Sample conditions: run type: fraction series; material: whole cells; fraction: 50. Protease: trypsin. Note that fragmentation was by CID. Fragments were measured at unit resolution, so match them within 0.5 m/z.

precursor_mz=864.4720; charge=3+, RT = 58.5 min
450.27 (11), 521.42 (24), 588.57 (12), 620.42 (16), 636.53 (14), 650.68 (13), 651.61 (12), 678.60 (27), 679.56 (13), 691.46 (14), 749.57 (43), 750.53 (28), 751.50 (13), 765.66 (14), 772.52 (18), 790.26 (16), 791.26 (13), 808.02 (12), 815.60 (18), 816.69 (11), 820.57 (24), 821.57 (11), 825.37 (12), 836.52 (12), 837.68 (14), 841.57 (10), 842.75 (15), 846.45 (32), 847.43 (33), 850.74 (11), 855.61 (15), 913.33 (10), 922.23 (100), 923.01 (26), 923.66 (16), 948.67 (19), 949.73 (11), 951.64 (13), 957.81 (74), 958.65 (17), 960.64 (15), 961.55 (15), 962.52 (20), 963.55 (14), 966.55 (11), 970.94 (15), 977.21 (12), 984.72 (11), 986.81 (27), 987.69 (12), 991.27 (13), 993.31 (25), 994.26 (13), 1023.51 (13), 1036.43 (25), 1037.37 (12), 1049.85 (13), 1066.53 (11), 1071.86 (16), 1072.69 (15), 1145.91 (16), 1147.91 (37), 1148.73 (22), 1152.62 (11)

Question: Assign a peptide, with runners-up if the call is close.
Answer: {"ALLPVLAAPSPSGDQLLQEAVAM[Oxidation]AGR": "90%"}

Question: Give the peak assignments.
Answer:
y18^2+ 922.23
y19^2+ 957.81
b8 749.57
y23^2+ 1147.91
b20^2+ 986.81
b7 678.60
b21^2+ 1036.43
y20^2+ 993.31
y5 521.42
y8 820.57
y9 948.67
b22^2+ 1071.86
y6 620.42
y7 691.46
y21^2+ 1049.85
b7 13C 679.56
y4 450.27
y8 13C 821.57
y9 13C 949.73

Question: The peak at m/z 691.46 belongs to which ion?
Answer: Peak m/z 691.46 -> y7: the last 7 residues (AVAMAGR), charge 1+.

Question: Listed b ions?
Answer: b7, b8, b20, b21 and b22.

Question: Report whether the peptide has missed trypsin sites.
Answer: No, none.

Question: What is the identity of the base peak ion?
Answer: The ion at m/z 922.23 is y18^2+, corresponding to the last 18 residues (PSPSGDQLLQEAVAMAGR), charge 2+.